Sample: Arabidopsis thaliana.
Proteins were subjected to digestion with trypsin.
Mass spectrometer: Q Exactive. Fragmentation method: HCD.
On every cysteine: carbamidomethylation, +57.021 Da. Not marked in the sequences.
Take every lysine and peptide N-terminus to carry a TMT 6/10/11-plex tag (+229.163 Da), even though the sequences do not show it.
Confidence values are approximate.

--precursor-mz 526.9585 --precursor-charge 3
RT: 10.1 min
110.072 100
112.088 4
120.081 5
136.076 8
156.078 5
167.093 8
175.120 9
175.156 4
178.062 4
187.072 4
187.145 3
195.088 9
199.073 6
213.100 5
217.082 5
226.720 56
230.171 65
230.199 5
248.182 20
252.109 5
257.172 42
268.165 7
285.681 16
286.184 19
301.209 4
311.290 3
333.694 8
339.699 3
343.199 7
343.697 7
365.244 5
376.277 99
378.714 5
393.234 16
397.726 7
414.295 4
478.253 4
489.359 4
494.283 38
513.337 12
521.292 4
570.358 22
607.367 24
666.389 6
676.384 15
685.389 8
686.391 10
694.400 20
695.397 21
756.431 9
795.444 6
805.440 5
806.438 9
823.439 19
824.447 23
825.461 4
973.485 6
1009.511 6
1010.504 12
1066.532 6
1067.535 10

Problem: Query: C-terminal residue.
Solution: K = lysine.

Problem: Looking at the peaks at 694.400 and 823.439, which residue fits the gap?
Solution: The match is glutamate (E): gap 129.039, residue mass 129.043.

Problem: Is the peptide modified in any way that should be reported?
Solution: No.

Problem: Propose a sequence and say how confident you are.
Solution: YTISEADGHK
How sure: secure

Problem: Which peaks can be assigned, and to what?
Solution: imm. H = 110.07, y1 = 376.28, whole tag = 230.17, y2 2+ = 257.17, b2 = 494.28, b3 = 607.37, y3 = 570.36, b4 = 694.40, b5 = 823.44, b1 = 393.23, y3 2+ = 285.68, b4-H2O = 676.38, y2 = 513.34, y5 = 756.43, int(GH) = 195.09, y4 = 685.39, int(GH-CO) = 167.09, imm. Y = 136.08, y4 2+ = 343.20, a5 = 795.44, int(SE-H2O) = 199.07, b7 = 1009.51, b8 = 1066.53, int(SE) = 217.08, b5-H2O = 805.44, a1 = 365.24, y5 2+ = 378.71, int(AD) = 187.07

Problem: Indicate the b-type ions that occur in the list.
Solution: b1, b2, b3, b4, b5, b7 and b8.

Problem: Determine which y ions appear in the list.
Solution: y1, y2, y3, y4 and y5.

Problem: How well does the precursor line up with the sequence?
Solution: The calculated m/z comes out at 526.9558, for an error of +5.2 ppm.

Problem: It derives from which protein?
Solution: Small ribosomal subunit protein RACK1y (RACK1B, Q9C4Z6), residues 140 to 149.